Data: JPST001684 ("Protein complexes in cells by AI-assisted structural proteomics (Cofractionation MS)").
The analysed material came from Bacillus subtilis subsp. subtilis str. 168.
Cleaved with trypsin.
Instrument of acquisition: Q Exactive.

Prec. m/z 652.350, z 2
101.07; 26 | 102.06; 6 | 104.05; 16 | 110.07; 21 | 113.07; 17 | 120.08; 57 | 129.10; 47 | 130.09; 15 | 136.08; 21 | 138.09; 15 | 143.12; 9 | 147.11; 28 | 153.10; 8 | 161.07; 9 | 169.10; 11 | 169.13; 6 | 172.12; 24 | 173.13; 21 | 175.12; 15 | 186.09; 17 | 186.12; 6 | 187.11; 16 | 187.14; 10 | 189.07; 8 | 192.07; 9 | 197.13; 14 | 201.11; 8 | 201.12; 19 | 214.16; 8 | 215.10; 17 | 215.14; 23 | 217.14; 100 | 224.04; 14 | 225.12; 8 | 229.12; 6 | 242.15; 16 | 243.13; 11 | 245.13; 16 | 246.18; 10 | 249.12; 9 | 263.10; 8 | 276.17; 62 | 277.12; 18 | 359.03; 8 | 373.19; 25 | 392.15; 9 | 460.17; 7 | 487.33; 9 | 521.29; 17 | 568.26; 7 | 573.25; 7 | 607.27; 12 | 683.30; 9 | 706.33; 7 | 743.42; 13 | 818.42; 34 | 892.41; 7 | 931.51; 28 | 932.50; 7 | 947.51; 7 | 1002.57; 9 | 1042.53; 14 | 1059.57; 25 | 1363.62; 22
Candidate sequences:
- MIQLSEDQIVK (confidence 0.99)
Formula: C56H98N14O19S; Theoretical neutral mass: 1302.6853 Da; Bond coverage: 6 of 10; Order not fixed by the main ion series: M1-I2, S5-D7, Q8-I9
Peak labels: y1 (147.11), y2 (246.18), y4 (487.33), y7 (818.42), y8 (931.51), y9 (1059.57), b2 (245.13), b3 (373.19), y1-H2O (129.10), y1-NH3 (130.09), y9-NH3 (1042.53), y9-H2O^2 (521.29), a2 (217.14), Q immonium (101.07), E immonium (102.06), M immonium (104.05)